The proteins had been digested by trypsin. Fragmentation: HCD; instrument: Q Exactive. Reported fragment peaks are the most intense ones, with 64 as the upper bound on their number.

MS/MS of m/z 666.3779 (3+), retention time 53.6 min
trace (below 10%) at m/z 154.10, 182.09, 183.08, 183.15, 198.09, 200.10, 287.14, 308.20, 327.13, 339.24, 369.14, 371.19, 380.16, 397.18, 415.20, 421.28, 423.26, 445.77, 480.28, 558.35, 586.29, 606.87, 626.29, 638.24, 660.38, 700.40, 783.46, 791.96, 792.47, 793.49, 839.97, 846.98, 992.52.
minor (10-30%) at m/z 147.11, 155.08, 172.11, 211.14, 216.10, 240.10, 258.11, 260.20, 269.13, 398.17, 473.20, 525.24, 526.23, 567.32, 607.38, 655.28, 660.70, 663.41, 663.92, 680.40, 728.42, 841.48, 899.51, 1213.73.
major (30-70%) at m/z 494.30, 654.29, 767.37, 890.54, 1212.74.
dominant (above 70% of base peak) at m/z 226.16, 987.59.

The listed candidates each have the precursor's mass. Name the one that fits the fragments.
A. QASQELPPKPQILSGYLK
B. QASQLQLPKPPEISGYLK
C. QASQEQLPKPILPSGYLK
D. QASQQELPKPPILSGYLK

D (QASQQELPKPPILSGYLK). Matches among the b and y ions: 12 for A, 11 for B, 18 for C and 20 for D.

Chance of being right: 0.99
What each peak is: 147.11 [y1], 172.11 [a2], 182.09 [b2-H2O], 183.08 [b2-NH3], 183.15 [internal LP-CO], 198.09 [internal SQ-H2O], 200.10 [b2], 211.14 [internal LP], 216.10 [internal SQ], 226.16 [internal PK], 240.10 [internal QE-H2O], 258.11 [internal QE], 260.20 [y2], 269.13 [b3-H2O], 287.14 [b3], 308.20 [internal PPI], 339.24 [internal LPK], 371.19 [internal QEL], 397.18 [b4-H2O], 398.17 [b4-NH3], 415.20 [b4], 421.28 [internal PPIL], 423.26 [y3], 445.77 [y8 2+], 473.20 [internal SQQE], 480.28 [y4], 494.30 [y9 2+], 525.24 [b5-H2O], 526.23 [b5-NH3], 558.35 [y10 2+], 567.32 [y5], 606.87 [y11 2+], 654.29 [b6-H2O], 655.28 [b6-NH3], 660.38 [precursor-H2O 3+], 660.70 [precursor-NH3 3+], 663.41 [y12 2+], 663.92 [y12 2+ M+1], 680.40 [y6], 767.37 [b7-H2O], 783.46 [y14-NH3 2+], 791.96 [y14 2+], 792.47 [y14 2+ M+1], 793.49 [y7], 846.98 [y15-H2O 2+], 890.54 [y8], 899.51 [y16 2+], 987.59 [y9], 992.52 [b9-H2O], 1212.74 [y11]